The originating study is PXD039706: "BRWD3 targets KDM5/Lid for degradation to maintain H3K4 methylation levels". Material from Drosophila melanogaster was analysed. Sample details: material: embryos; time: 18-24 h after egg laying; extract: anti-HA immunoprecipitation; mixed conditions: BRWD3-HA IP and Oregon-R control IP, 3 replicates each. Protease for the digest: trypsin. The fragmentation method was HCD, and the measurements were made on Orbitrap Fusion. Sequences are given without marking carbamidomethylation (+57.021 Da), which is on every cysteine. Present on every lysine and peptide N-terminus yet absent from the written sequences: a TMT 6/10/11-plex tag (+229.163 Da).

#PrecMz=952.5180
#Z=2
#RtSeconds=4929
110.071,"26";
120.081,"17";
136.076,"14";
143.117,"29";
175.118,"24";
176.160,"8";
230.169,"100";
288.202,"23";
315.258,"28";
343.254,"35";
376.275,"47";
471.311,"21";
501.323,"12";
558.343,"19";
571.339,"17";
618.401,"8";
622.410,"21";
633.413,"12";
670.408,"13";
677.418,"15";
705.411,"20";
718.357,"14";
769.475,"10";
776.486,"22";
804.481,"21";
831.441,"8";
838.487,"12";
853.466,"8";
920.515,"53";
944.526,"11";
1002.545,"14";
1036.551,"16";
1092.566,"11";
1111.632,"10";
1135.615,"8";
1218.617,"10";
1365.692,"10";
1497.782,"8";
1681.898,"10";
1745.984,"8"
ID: IQSFVM[+15.9949]DTDFVK
Probability correct: 99%
Molecular formula: C81[13C]8H140N16[15N]2O25S | Monoisotopic mass: 1903.0167 Da | Precursor mass error: +2.5 ppm | Species: Drosophila melanogaster | Order not fixed by the main ion series: M6-D7, T8-D9, F10-V11
Assigned peaks: 120.081 [F immonium], 230.169 [whole tag], 315.258 [a1], 343.254 [b1], 376.275 [y1], 471.311 [b2], 558.343 [b3], 622.410 [y3], 677.418 [a4], 705.411 [b4], 776.486 [a5], 804.481 [b5], 838.487 [y5], 920.515 [parent-CH4SO 2+], 1002.545 [b7-CH4SO], 1036.551 [y7-CH4SO], 1135.615 [y8-CH4SO], 1218.617 [b9-CH4SO], 1365.692 [b10-CH4SO], 1497.782 [y11-CH4SO]